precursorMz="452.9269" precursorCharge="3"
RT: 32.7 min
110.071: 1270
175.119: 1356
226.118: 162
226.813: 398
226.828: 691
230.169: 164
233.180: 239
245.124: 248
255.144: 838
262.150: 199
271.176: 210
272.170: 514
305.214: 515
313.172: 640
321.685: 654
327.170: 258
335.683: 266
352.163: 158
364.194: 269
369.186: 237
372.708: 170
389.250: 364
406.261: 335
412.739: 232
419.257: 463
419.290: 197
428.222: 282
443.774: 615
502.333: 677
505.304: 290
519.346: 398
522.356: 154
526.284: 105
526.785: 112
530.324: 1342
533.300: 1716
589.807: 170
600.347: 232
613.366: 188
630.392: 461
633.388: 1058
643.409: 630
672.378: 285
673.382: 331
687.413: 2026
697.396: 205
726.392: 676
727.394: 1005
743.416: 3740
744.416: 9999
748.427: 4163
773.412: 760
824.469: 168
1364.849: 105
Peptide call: [+304.2071]-NNHGQITIR
Confidence: 99%
Other possibilities: none in contention
Modified residues: a TMTpro tag on the N-terminus
Chemical formula: C51[13C]7H98N18[15N]2O17
Calculated mass: 1355.7594 Da
Cleavages seen: 7 of 8
Protein match: Large ribosomal subunit protein uL2 (rplB, Q6MJ17)
Protein positions: 44-52
Protein's organism: Bdellovibrio bacteriovorus
Stretches of unproven order: T7-I8
Assignments:
110.071: 1270 immonium H
175.119: 1356 y1
226.118: 162 unknown
226.813: 398 unknown
226.828: 691 unknown
230.169: 164 unknown
233.180: 239 unknown
245.124: 248 unknown
255.144: 838 unknown
262.150: 199 unknown
271.176: 210 y2-NH3
272.170: 514 unknown
305.214: 515 tag ion
313.172: 640 unknown
321.685: 654 unknown
327.170: 258 b3-NH3 2+
335.683: 266 b3 2+
352.163: 158 unknown
364.194: 269 b4 2+
369.186: 237 unknown
372.708: 170 unknown
389.250: 364 y3
406.261: 335 unknown
412.739: 232 y7 2+
419.257: 463 b1
419.290: 197 unknown
428.222: 282 b5 2+
443.774: 615 unknown
502.333: 677 y4
505.304: 290 a2
519.346: 398 unknown
522.356: 154 unknown
526.284: 105 b7-H2O 2+
526.785: 112 b7-H2O 2+ isotope
530.324: 1342 unknown
533.300: 1716 b2
589.807: 170 unknown
600.347: 232 unknown
613.366: 188 y5-NH3
630.392: 461 y5
633.388: 1058 unknown
643.409: 630 unknown
672.378: 285 unknown
673.382: 331 unknown
687.413: 2026 y6
697.396: 205 unknown
726.392: 676 unknown
727.394: 1005 unknown
743.416: 3740 unknown
744.416: 9999 unknown
748.427: 4163 unknown
773.412: 760 unknown
824.469: 168 y7
1364.849: 105 unknown

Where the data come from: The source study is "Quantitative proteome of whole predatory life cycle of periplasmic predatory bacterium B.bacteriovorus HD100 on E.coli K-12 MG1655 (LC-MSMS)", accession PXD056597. Species of origin: Bdellovibrio bacteriovorus HD100. The proteins were cleaved with trypsin. The instrument used was Orbitrap Fusion Lumos.